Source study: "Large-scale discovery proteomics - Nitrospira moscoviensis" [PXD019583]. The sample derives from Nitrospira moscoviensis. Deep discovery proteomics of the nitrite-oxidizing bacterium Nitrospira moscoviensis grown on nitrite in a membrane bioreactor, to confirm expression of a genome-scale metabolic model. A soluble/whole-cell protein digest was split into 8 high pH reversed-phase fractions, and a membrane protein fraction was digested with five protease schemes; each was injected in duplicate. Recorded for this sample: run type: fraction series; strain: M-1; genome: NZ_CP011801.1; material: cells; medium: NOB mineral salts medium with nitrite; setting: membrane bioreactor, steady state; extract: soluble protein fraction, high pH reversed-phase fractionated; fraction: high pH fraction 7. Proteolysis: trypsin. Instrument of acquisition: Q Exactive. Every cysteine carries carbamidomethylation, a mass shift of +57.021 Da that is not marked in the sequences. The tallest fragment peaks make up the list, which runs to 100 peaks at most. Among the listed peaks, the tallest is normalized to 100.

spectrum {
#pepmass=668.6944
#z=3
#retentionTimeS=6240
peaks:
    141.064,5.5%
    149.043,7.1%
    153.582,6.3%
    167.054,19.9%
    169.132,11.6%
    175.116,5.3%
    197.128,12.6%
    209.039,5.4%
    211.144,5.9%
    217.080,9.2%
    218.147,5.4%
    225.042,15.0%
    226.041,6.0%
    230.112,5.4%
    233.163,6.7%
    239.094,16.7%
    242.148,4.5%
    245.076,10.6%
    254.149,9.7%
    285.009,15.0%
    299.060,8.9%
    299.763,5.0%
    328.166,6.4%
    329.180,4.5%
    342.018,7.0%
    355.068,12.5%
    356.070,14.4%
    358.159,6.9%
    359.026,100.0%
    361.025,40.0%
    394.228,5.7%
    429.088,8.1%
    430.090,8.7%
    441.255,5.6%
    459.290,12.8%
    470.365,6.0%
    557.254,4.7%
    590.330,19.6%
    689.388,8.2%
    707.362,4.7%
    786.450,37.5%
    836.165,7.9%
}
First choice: GTLFLDEISELPVMLQAK
Certainty: high, 90%
Molecular formula: C91H150N20O28S
Monoisotopic mass: 2003.0649 Da
Mass error: -1.8 ppm
Intensity explained: 18%
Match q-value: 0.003
Source protein: Transcriptional regulatory protein ZraR (zraR, A0A0K2GHG5)
Organism: Nitrospira moscoviensis
Observed mass: 2003.061 Da
Residues the ladder does not order: G1-L11, P12-V13, L15-Q16, A17-K18
Fragment annotation:
y2: 218.147
y4: 459.290
y5: 590.330
y7: 786.450
y3-NH3: 329.180
b2-H2O: 141.064
b3-H2O: 254.149